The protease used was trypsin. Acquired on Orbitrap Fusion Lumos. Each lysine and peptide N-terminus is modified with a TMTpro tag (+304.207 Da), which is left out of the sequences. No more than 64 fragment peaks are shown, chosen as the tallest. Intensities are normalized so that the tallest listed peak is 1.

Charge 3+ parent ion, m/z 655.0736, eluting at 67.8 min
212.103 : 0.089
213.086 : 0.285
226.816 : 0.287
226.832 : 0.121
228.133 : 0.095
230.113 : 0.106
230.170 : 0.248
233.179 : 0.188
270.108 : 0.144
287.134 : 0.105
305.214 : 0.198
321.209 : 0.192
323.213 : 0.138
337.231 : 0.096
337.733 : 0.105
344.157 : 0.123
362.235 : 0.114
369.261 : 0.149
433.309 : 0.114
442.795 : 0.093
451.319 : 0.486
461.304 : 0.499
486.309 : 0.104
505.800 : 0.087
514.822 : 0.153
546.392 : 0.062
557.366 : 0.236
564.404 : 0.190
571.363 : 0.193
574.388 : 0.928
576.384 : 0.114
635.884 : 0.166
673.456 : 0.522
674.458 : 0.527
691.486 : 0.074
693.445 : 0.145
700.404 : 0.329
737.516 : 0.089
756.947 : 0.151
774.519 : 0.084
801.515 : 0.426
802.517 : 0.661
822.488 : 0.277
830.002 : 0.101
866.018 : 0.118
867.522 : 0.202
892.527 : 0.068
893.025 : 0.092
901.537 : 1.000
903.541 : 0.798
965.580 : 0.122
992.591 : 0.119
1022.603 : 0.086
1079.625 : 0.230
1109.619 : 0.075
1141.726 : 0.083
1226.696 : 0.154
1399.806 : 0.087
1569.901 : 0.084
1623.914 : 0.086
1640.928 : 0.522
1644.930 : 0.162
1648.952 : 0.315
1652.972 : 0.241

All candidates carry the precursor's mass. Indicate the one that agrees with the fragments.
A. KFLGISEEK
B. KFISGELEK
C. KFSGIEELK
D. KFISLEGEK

Choice C (KFSGIEELK). Matched b and y ions stand at 7 for A, 12 for B, 18 for C and 7 for D.

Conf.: 99%
Ions assigned:
305.214  whole tag
369.261  b1++
433.309  y1-H2O
442.795  b2++
451.319  y1
486.309  b3++
514.822  b4++
546.392  y2-H2O
564.404  y2
571.363  b5++
635.884  b6++
693.445  y3
700.404  b7++
737.516  b1
756.947  b8++
822.488  y4
992.591  y6
1079.625  y7
1141.726  b5
1226.696  y8
1399.806  b7